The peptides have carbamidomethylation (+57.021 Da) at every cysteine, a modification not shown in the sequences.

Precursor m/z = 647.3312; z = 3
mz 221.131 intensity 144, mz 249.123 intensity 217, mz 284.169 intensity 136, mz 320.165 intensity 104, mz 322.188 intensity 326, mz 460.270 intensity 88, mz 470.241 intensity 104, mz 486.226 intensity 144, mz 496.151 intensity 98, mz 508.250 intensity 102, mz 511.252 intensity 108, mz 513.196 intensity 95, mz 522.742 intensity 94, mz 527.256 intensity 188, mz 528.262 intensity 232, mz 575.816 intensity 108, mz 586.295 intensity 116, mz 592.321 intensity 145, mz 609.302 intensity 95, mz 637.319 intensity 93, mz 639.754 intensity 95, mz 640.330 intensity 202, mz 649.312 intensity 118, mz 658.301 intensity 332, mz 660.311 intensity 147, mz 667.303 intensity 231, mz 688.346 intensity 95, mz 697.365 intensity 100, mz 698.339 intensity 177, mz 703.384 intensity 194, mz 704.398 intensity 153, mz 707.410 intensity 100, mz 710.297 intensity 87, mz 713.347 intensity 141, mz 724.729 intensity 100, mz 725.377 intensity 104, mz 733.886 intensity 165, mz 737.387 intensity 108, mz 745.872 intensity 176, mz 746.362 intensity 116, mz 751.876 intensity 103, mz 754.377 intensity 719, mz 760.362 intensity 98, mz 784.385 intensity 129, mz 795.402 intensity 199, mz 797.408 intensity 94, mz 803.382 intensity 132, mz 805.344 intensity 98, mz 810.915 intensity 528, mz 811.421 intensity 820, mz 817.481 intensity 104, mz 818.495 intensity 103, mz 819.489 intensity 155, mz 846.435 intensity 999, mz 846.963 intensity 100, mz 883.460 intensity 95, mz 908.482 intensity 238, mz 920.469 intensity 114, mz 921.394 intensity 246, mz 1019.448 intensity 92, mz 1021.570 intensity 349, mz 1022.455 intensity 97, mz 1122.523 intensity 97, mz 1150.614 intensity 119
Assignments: 322.188 = y2; 667.303 = y5; 795.402 = y6; 908.482 = y7; 1021.570 = y8; 1150.614 = y9; 575.816 = y9++; 640.330 = y10++; 754.377 = y12++; 810.915 = y13++; 846.435 = y14++; 249.123 = b2; 320.165 = b3; 688.346 = y11-H2O++; 745.872 = y12-NH3++; 221.131 = a2; 811.421 = y13++ isotope
Best candidate: TFAINNEEILKETDFR (0.99)
Elemental formula: C86H134N22O29 | Theoretical neutral mass: 1938.9687 Da | Error: +1.6 ppm | Matched intensity: 48% | Backbone bonds with an ion: 10 of 15

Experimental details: Sample origin: Adineta vaga. Sample details: material: whole animal soluble protein extract. Enzymatic digestion was performed using trypsin. Analysis was carried out on timsTOF Pro.